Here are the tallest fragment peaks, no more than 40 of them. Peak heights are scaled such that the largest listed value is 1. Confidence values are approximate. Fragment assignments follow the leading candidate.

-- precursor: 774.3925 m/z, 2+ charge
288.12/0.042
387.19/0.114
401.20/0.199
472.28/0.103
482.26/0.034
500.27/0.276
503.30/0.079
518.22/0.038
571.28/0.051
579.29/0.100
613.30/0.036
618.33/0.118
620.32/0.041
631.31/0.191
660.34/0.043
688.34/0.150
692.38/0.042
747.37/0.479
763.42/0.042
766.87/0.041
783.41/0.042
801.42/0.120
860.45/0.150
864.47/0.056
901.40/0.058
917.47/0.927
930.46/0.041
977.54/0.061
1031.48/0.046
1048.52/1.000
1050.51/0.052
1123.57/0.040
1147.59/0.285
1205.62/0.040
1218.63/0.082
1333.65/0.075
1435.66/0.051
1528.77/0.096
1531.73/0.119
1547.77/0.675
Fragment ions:
1048.52 y9
917.47 y8
1547.77 p
747.37 y6
1147.59 y10
500.27 b5
401.20 b4
631.31 b6
860.45 y7
688.34 b7
801.42 b8
618.33 y5
387.19 TDAV internal
472.28 a5
1218.63 y11
503.30 y4
1333.65 y12
1031.48 y9-NH3
660.34 a7
783.41 b8-H2O
930.46 b9
613.30 b6-H2O
482.26 b5-H2O
Match: ITDAVMGIEDSLQR, 0.99
Mods: none | Elemental formula: C64H110N18O24S | Monoisotopic mass: 1546.7661 Da | Mass error: +2.8 ppm | Matched intensity: 84% | Backbone bonds with an ion: 9 of 13 | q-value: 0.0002 | Precursor neutral mass: 1546.770 Da | Cleavage: one end was not made by the enzyme | Stretches of unproven order: I1-T2, S11-R14

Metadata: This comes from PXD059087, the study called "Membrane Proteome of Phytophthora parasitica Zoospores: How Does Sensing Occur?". Sample species: Phytophthora nicotianae. Protease: trypsin. Source instrument: timsTOF Pro.